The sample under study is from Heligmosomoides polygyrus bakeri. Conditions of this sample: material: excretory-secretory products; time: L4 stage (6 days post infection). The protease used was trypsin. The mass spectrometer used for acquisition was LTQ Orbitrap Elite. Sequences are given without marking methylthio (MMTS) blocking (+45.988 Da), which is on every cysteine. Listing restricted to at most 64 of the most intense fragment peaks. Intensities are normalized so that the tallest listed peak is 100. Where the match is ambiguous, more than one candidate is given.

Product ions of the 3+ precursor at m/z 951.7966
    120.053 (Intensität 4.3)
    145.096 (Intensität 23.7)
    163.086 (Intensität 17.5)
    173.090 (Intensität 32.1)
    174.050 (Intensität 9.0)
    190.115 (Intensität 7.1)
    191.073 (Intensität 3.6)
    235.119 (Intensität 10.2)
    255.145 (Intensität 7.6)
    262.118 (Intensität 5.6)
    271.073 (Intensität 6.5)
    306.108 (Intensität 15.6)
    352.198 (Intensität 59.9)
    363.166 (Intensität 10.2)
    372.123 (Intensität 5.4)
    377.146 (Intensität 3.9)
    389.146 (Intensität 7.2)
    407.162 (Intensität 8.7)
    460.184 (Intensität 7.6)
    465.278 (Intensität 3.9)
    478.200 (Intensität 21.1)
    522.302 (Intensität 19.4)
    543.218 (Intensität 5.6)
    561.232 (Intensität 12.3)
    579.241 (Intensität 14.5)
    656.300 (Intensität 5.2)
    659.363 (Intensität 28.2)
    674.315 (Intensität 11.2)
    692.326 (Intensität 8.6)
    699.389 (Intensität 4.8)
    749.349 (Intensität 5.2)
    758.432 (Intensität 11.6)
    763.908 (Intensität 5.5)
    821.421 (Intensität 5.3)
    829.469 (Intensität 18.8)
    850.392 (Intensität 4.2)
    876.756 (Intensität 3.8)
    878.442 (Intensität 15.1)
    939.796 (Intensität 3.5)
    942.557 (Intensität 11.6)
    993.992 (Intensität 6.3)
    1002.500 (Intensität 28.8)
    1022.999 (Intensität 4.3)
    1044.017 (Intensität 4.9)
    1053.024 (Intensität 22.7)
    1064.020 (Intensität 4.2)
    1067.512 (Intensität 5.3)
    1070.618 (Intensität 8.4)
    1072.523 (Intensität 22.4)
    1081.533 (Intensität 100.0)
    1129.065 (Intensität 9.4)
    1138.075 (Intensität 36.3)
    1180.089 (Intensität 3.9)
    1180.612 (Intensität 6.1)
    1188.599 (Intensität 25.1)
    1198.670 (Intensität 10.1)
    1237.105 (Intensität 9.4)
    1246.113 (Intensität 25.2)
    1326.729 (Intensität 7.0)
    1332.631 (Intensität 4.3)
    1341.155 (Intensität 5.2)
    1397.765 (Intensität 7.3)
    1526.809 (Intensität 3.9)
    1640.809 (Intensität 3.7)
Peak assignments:
- 255.15: y2 +HV
- 352.20: y3 +P
- 465.28: y4 +L
- 522.30: y5 +G
- 659.36: y6 +H
- 758.43: y7 +V
- 829.47: y8 +A
- 942.56: y9 +L
- 1070.62: y10 +Q
- 1198.67: y11 +Q
- 1326.73: y12 +Q
- 1397.77: y13 +A
- 699.39: y13 2+
- 1526.81: y14 +E
- 763.91: y14 2+
- 821.42: y15 2+ +D
- 878.44: y16 2+ +N
- 1002.50: y18 2+ +TF
- 1053.02: y19 2+ +T
- 1081.53: y20 2+ +G
- 1138.08: y21 2+ +L
- 1188.60: y22 2+ +T
- 1246.11: y23 2+ +D
- 1341.16: y24 2+ +W[+3.9949]
- 173.09: b2 +TA
- 363.17: b3 +W[+3.9949]
- 579.24: b5 +DT
- 692.33: b6 +L
- 749.35: b7 +G
- 850.39: b8 +T
- 993.99: y18-NH3 2+
- 1044.02: y19-H2O 2+
- 1072.52: y20-H2O 2+
- 1129.07: y21-H2O 2+
- 1180.09: y22-NH3 2+
- 1237.11: y23-H2O 2+
- 1332.63: y24-NH3 2+
- 460.18: b4-H2O
- 561.23: b5-H2O
- 674.32: b6-H2O
- 145.10: a2
- 235.12: internal-PH
- 262.12: internal-AW[+3.9949]
- 306.11: internal-W[+3.9949]D
- 377.15: internal-AW[+3.9949]D
Ranking: {"TAW[+3.9949]DTLGTTFNDEAQQQLAVHGLPHV": "highly likely"}
Calculated monoisotopic mass: 2852.3729 Da | Error: -1.7 ppm | Cleavages seen: 22 of 25 | Protein: GLOBIN domain-containing protein (HPBE_LOCUS7986, A0A183FL83) | Taxon: Heligmosomoides polygyrus